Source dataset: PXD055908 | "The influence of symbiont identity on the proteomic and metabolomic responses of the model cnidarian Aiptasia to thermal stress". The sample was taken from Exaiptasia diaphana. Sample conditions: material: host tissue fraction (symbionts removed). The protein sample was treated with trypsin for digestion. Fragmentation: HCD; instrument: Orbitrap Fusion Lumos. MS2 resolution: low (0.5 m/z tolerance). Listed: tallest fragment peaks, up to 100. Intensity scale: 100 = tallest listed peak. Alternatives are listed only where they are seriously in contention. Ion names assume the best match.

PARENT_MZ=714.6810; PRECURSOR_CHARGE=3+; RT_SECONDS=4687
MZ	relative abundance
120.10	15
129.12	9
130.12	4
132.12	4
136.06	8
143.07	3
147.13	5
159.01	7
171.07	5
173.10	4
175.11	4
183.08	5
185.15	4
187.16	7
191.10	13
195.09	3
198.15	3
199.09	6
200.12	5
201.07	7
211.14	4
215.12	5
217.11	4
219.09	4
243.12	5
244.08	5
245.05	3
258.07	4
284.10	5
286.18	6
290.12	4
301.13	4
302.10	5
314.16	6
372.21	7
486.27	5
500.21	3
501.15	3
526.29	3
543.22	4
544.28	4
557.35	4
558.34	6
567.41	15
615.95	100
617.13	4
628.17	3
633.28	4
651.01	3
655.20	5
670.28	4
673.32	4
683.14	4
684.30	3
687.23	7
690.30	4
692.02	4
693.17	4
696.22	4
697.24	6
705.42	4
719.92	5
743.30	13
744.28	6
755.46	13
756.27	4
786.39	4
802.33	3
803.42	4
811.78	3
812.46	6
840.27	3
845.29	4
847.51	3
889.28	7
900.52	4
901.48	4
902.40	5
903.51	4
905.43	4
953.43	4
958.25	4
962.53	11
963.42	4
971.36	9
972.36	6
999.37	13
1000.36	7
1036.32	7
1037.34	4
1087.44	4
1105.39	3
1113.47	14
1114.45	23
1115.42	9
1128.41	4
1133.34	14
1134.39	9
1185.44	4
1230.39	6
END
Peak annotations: F immonium = 120.10 | y1-H2O = 129.12 | Y immonium = 136.06 | y1 = 147.13 | a2 = 191.10 | b2 = 219.09 | y4 = 526.29 | b6 = 633.28 | y12++ = 755.46 | y16++ = 962.53
Peptide call: AFDDAIAELDQLKE(cam)ESYK - 55% / AFDDAIAELDQLK(cam)EESYK - 20% / AFDDAIAELDQLKEE(cam)SYK - 10%
Positional isomers that this scan does not fully resolve.
Source protein: 14-3-3 domain-containing protein (A0A913XFX7)
Position in protein: 198-215
Neutral mass: 2141.021 Da